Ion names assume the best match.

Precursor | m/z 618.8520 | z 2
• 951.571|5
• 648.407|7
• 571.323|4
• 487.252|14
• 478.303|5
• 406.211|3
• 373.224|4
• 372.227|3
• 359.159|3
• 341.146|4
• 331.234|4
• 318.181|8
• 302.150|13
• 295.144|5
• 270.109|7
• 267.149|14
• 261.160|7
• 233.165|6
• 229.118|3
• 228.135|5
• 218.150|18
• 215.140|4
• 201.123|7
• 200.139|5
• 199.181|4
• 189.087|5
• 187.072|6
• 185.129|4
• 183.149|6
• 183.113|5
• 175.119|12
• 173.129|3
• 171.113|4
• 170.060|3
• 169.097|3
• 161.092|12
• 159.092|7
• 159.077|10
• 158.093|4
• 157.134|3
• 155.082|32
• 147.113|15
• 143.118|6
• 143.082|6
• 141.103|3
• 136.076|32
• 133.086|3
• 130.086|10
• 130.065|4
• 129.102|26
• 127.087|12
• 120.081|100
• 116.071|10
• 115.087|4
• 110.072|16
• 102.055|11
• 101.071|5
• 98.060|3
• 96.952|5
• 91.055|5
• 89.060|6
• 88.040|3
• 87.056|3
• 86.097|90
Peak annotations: 147.113: y1+, 218.150: y2+, 331.234: y3+, 478.303: y4+, 648.407: y6+, 951.571: y9+, 189.087: b2+, 129.102: y1-H2O+, 130.086: y1-NH3+, 200.139: y2-H2O+, 201.123: y2-NH3+, 161.092: a2+, 127.087: internal PG-CO, 143.118: internal GL-CO, 155.082: internal PG, 157.134: internal LA-CO, 171.113: internal GL, 185.129: internal LA, 233.165: internal LF-CO, 261.160: internal LF, 302.150: internal PGF, 318.181: internal GLF, 571.323: internal PGFVGL, 86.097: imm L/I, 120.081: imm F
Candidate: TSPGFVGLFLAK - 0.99
PTMs: none
Monoisotopic mass: 1235.6914 Da
Precursor neutral mass: 1235.689 Da
Residues whose order the peaks leave open: T1-S2, G4-V6, G7-L8

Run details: Enzyme used for proteolysis: trypsin. MS2 fragmentation method: HCD.